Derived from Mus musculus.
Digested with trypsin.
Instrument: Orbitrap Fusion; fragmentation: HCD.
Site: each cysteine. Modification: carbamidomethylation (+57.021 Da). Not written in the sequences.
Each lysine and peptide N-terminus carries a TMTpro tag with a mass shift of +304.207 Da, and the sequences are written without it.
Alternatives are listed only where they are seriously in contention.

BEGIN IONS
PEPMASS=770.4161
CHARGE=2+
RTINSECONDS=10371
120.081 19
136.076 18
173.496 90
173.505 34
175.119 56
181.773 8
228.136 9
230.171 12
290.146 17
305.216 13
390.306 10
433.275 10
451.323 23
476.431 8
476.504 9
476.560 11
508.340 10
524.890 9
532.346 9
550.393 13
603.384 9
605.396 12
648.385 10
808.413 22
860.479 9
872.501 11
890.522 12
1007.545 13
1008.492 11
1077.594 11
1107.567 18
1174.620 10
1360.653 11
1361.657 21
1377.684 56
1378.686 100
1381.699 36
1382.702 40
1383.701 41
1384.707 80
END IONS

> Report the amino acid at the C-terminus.
Arginine (R).

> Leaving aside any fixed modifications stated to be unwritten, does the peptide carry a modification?
No, there is none to report.

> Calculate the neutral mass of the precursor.
1538.818 Da = 2 × (m/z − 1.00728).

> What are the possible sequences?
1) QVAEQFLNMR 0.99

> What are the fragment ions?
mz,ion
120.081,imm(F)
175.119,y1
305.216,whole tag
433.275,b1
532.346,b2
603.384,b3
808.413,y6
860.479,b5
1007.545,b6
1008.492,y8
1107.567,y9

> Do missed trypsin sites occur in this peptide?
No.

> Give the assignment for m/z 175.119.
What appears at m/z 175.119 is y1, namely the last residue (R), charge 1+.